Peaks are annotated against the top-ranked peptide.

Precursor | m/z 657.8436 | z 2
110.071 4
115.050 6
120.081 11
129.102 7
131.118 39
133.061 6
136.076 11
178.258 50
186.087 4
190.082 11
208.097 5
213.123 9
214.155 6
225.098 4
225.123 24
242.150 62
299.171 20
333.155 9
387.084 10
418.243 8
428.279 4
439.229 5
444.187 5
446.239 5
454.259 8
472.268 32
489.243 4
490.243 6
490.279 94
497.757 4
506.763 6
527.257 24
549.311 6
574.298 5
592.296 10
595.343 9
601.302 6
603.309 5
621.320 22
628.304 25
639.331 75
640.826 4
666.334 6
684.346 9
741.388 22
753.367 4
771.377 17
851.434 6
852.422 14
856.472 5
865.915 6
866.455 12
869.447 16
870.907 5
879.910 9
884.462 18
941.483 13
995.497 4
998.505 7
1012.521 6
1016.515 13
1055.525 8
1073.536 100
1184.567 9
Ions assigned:
mz,ion
1073.536,y11+
242.150,b2+
628.304,y7+
527.257,y6+
225.123,b2-NH3+
741.388,y8+
299.171,b3+
869.447,y9+
852.422,y9-NH3+
1016.515,y10+
120.081,imm(F)
190.082,y3+
592.296,y12-H2O++
1184.567,y12-NH3+
333.155,int QGF
1055.525,y11-H2O+
418.243,a4+
998.505,y10-H2O+
506.763,b9++
851.434,y9-H2O+
214.155,a2+
1012.521,b9+
133.061,y2+
601.302,y12++
115.050,y2-H2O+
446.239,b4+
574.298,b5+
439.229,int LTHS
497.757,b9-H2O++
995.497,b9-NH3+
186.087,int QG
110.071,imm(H)
225.098,int HS
Sequence: LQGFQLTHSLGGG
Est. probability: 0.99
PTMs: none
Chemical formula: C58H91N17O18
Calculated monoisotopic mass: 1313.6728 Da
Mass error: -0.1 ppm
Precursor neutral mass: 1313.673 Da
Order not shown by the fragments: H8-S9

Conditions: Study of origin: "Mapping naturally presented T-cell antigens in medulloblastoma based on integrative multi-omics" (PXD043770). The sample originates from Homo sapiens. A protease was not used on the sample before the peptides were measured. Which instrument and fragmentation? Orbitrap Fusion Lumos and HCD.